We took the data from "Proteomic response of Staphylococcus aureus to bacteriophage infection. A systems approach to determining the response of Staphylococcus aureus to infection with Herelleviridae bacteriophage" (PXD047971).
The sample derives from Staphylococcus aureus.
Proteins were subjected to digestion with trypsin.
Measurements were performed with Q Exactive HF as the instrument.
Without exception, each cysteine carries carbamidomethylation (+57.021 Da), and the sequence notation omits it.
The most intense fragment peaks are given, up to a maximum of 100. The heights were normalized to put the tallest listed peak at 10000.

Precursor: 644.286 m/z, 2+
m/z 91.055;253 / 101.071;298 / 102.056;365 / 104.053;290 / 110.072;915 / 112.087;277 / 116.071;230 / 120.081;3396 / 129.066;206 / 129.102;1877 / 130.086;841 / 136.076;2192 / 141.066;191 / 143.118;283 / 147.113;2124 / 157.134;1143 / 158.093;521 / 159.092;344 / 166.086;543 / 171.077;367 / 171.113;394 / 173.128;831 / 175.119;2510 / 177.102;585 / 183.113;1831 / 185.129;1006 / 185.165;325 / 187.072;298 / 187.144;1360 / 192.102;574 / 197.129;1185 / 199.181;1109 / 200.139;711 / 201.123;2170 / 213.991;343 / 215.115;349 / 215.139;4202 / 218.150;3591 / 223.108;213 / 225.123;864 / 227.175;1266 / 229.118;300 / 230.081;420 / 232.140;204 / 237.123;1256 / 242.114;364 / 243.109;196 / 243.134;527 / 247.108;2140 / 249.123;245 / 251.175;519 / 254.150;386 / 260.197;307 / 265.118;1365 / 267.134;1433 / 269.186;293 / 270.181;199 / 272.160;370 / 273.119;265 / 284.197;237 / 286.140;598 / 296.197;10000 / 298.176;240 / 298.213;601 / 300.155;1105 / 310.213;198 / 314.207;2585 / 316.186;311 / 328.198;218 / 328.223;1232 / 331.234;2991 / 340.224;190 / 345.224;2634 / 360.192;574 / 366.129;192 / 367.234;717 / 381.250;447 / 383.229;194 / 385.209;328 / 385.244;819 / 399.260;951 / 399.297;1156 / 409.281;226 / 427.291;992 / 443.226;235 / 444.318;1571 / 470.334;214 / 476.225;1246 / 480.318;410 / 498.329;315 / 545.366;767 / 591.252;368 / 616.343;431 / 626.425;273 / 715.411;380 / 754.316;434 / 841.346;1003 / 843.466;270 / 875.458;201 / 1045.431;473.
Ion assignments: 175.119 [y1 +R]; 476.225 [y3 +WD]; 591.252 [y4 +D]; 754.316 [y5 +Y]; 841.346 [y6 +S]; 1045.431 [y8 +GF]; 243.134 [b2 +EL]; 300.155 [b3 +G]; 158.093 [y1-NH3]; 273.119 [y2-NH3]; 225.123 [b2-H2O]; 102.056 [a1]; 215.139 [a2]; 272.160 [a3]; 366.129 [SYD internal]; 112.087 [imm(R-NH3)]; 120.081 [imm(F)]; 136.076 [imm(Y)]; 159.092 [imm(W)]
Interpretation: ELGFSYDWDR (99%)
PTMs: none
Calculated mass: 1286.5568 Da
Share of listed intensity explained: 23%
From protein: Leucine--tRNA ligase (leuS, P67512)
Residues: 113-122
Protein's organism: Staphylococcus aureus
Neutral mass: 1286.557 Da
Stretches of unproven order: E1-L2, W8-D9